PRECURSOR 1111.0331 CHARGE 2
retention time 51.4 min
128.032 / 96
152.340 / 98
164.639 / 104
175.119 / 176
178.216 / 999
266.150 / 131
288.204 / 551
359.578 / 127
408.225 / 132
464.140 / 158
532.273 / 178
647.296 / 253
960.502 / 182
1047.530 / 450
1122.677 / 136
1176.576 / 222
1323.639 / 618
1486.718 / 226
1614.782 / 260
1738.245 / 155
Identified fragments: 175.12: y1 +R, 288.20: y2 +L, 532.27: y4 +ED, 647.30: y5 +D, 960.50: y8 +SLI, 1047.53: y9 +S, 1176.58: y10 +E, 1323.64: y11 +F, 1486.72: y12 +Y, 1614.78: y13 +Q
Peptide matches:
1) ALSTAYQYFESSLIDEDLR [0.99]
Calculated monoisotopic mass: 2220.0586 Da; Precursor mass error: -3.1 ppm; Matched intensity: 59%; Backbone bonds with an ion: 10 of 18

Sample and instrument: Sample details: run type: standard; material: synthetic tryptic peptide pool. Fragment spectra were generated by HCD and measured on Orbitrap Fusion ETD. Source: synthetic peptides.